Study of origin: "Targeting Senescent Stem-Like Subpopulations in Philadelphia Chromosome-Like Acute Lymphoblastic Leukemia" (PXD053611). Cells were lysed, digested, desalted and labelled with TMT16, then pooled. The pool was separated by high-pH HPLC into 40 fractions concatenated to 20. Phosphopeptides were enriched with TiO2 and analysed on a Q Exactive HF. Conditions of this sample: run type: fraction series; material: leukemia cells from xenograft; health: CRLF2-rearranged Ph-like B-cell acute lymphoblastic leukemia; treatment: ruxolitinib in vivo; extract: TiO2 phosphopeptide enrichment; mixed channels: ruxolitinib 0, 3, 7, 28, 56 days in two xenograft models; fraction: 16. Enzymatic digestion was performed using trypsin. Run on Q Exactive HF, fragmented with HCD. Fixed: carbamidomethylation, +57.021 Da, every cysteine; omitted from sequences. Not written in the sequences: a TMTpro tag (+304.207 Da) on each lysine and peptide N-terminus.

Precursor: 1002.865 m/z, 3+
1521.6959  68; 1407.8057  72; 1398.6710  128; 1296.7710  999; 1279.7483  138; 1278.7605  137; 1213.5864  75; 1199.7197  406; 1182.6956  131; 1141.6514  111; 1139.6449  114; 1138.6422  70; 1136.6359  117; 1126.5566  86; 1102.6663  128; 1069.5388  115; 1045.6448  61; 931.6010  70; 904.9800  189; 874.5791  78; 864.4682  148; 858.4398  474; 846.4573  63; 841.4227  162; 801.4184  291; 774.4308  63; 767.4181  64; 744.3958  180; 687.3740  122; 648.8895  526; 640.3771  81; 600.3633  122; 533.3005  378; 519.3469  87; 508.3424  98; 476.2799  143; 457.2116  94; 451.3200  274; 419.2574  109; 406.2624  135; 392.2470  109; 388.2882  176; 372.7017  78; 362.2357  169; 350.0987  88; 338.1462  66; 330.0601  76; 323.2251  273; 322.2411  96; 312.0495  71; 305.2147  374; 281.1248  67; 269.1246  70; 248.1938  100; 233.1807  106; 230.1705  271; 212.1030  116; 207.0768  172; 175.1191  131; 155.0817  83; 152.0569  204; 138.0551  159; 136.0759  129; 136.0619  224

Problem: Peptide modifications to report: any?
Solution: No, none to report.

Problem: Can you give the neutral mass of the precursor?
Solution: 3005.573 Da, the result of (m/z minus 1.00728) times 3.

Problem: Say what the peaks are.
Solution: [(451.3200, "y1"), (874.5791, "y5"), (931.6010, "y6"), (1045.6448, "y8"), (1102.6663, "y9"), (1199.7197, "y10"), (600.3633, "y10^2+"), (1296.7710, "y11"), (648.8895, "y11^2+"), (362.2357, "b1"), (419.2574, "b2"), (476.2799, "b3"), (687.3740, "b6"), (744.3958, "b7"), (801.4184, "b8"), (1069.5388, "b12"), (1126.5566, "b13"), (1398.6710, "b17"), (1182.6956, "y10-NH3"), (1279.7483, "y11-NH3"), (640.3771, "y11-NH3^2+"), (1407.8057, "y12-NH3"), (155.0817, "int. GP"), (212.1030, "int. GGP"), (269.1246, "int. GGPG"), (305.2147, "intact tag")]

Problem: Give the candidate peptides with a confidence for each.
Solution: {"GGGPGGGGPGGGGASGGPSQPPGGGGPGIRK": "good"}

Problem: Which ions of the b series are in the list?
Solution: b1, b2, b3, b6, b7, b8, b12, b13 and b17.

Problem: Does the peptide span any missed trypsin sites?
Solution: The chain stayed uncut after R30, which makes 1.

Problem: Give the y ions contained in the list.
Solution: y1, y5, y6, y8, y9, y10 and y11.

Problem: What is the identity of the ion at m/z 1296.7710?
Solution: Peak m/z 1296.7710 -> y11: the last 11 residues (PPGGGGPGIRK), charge 1+.